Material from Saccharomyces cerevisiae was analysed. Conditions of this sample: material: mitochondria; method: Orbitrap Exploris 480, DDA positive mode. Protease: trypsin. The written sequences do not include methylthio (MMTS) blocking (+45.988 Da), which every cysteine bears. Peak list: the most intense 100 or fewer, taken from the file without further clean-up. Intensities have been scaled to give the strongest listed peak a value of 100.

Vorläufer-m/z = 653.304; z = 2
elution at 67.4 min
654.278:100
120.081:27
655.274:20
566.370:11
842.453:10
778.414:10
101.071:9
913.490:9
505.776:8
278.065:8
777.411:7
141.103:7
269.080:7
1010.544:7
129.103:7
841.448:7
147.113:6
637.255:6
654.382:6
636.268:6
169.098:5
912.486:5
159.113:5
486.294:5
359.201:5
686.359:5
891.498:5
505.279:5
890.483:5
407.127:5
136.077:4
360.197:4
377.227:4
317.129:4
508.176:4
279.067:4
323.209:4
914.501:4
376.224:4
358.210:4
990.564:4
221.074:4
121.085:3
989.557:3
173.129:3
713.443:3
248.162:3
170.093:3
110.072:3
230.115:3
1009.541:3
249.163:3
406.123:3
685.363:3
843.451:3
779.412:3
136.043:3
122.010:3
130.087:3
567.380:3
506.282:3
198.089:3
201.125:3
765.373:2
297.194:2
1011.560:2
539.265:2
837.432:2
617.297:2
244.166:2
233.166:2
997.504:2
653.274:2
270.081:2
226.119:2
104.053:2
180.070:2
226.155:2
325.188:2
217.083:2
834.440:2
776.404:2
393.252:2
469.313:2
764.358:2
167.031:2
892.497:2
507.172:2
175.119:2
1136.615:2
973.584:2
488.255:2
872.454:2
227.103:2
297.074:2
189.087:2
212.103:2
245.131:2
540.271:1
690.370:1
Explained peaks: 120.08 [F immonium], 121.09 [F immonium isotope], 129.10 [y1-H2O], 130.09 [y1-NH3], 136.08 [Y immonium], 147.11 [y1], 226.12 [int PAG], 269.08 [a2], 270.08 [a2 isotope], 297.07 [b2], 325.19 [int PAGV], 376.22 [y3-NH3], 393.25 [y3], 488.26 [int PAGVY], 505.28 [y9 2+], 617.30 [int PAGVYE], 685.36 [y5], 841.45 [y7], 912.49 [y8], 1009.54 [y9]
Interpretation: FCPAGVYEFVK (almost certain)
Modified residues: only the fixed ones
Calculated mass: 1304.5934 Da
Bonds covered: 6 of 10
Protein: Probable electron transfer flavoprotein-ubiquinone oxidoreductase, mitochondrial (CIR2, Q08822)
Position in protein: 573-583
Organism: Saccharomyces cerevisiae
Precursor neutral mass: 1304.593 Da
Order not shown by the fragments: F1-C2, G5-V6, Y7-E8, F9-V10